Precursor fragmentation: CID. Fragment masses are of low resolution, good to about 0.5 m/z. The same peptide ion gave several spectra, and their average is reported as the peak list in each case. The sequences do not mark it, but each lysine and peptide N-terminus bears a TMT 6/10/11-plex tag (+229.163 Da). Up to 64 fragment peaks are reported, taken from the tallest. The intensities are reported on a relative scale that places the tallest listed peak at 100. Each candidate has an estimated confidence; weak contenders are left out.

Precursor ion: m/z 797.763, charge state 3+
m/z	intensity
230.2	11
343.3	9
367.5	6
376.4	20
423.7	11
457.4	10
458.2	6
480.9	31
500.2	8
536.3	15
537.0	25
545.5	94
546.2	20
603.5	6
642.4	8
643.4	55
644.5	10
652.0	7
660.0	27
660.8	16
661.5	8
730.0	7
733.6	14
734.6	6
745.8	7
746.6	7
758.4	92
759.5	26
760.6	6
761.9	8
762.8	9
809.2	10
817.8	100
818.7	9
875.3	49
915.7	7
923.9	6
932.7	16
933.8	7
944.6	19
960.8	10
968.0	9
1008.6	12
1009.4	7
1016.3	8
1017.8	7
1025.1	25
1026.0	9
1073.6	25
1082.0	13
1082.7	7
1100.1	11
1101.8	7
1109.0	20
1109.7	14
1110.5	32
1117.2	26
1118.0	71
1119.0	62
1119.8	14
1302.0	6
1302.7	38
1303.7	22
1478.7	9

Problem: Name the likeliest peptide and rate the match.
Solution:
1) LNADDWENDENLKK: 99%

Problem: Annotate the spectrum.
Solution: 376.4 [y1]; 733.6 [y2]; 367.5 [y2^2]; 960.8 [y4]; 480.9 [y4^2]; 660.0 [y7^2]; 817.8 [y9^2]; 875.3 [y10^2]; 932.7 [y11^2]; 968.0 [y12^2]; 1025.1 [y13^2]; 343.3 [b1]; 457.4 [b2]; 643.4 [b4]; 758.4 [b5]; 944.6 [b6]; 1073.6 [b7]; 1302.7 [b9]; 652.0 [b9^2]; 1008.6 [b13^2]; 1016.3 [y13-18^2]; 545.5 [y9^3 or y5^2]; 644.5 [b4 isotope]; 734.6 [y2 isotope]; 759.5 [b5 isotope]; 1303.7 [b9 isotope]

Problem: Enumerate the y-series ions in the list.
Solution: y1, y2, y4, y7, y9, y10, y11, y12 and y13.

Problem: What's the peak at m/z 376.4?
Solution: The ion observed at m/z 376.4 is y1. It represents the last residue (K), charge 1+.

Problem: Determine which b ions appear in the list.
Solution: b1, b2, b4, b5, b6, b7, b9 and b13.